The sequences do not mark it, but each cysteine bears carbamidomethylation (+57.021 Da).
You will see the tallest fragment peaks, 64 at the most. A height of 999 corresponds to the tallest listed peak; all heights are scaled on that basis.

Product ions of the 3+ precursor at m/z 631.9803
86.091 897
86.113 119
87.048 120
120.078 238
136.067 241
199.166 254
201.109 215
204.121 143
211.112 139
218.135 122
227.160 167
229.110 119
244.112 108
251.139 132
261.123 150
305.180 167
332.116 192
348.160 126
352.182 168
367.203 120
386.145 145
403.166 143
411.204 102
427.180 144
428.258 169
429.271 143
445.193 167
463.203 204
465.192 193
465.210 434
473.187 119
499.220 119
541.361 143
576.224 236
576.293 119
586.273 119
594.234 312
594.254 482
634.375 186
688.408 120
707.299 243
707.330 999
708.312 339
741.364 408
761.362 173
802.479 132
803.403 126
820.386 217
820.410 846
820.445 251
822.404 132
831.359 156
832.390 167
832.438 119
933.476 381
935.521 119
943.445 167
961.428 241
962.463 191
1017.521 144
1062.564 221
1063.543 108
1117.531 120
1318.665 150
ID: LDFSIANAEIIIECTGK 0.90
PTMs: only the fixed ones
Chemical formula: C83H136N20O28S
Monoisotopic mass: 1892.9554 Da
Bonds covered: 7 of 16
Neutral mass: 1892.919 Da
Order not fixed by the main ion series: L1-I5, A6-A8, E9-I10, T15-K17
Identified fragments:
120.078 F immonium
211.112 b2-H2O
305.180 y3
465.210 y4
576.293 b5
594.254 y5
707.330 y6
803.403 y7-NH3
820.410 y7
943.445 b9-H2O
1062.564 y9
1318.665 y12

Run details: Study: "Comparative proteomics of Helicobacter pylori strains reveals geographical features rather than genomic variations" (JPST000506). Conditions of this sample: organism: Helicobacter pylori. The proteins underwent trypsin digestion.